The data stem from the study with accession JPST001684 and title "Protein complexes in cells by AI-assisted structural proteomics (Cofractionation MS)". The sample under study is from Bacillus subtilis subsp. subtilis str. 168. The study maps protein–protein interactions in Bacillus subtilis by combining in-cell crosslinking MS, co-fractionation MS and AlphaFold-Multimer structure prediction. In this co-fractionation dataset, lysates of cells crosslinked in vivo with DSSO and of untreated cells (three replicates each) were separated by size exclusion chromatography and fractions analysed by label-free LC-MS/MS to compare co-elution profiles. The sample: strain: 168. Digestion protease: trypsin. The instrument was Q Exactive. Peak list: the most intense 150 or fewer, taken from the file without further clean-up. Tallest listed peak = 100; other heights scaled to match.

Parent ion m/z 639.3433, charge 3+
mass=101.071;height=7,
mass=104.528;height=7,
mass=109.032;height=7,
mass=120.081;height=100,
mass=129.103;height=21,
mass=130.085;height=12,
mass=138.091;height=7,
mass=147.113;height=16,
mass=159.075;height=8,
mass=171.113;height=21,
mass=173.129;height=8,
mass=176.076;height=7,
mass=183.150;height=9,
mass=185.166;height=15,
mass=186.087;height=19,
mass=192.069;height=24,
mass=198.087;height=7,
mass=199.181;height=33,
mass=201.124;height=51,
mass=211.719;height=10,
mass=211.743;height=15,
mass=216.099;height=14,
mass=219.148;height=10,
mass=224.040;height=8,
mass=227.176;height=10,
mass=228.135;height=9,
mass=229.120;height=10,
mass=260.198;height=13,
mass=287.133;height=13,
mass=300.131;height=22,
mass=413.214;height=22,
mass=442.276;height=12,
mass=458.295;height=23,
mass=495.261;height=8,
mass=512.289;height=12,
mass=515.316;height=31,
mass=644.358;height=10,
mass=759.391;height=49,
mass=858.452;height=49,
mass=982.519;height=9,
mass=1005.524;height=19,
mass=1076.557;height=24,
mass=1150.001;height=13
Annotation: 147.113 y1 +K, 260.198 y2 +L, 458.295 y4 +PT, 515.316 y5 +G, 644.358 y6 +E, 759.391 y7 +D, 858.452 y8 +V, 1005.524 y9 +F, 1076.557 y10 +A, 186.087 b2 +AN, 300.131 b3 +N, 413.214 b4 +L, 512.289 b5 +V, 129.103 y1-H2O, 130.085 y1-NH3, 495.261 b5-NH3, 173.129 int(IS-CO), 198.087 int(SQ-H2O), 201.124 int(IS), 216.099 int(SQ), 228.135 int(NL), 287.133 int(SQA), 101.071 Q immonium, 120.081 F immonium
Interpretation: ANNLVISQAFVDEGPTLK (99%)
Modified residues: none | Molecular formula: C85H138N22O28 | Monoisotopic mass: 1915.0051 Da | Intensity explained: 70% | Bond coverage: 13 of 17 | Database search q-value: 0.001 | Measured neutral mass: 1915.008 Da | Residues whose order the peaks leave open: A1-N2, I6-Q8, P15-T16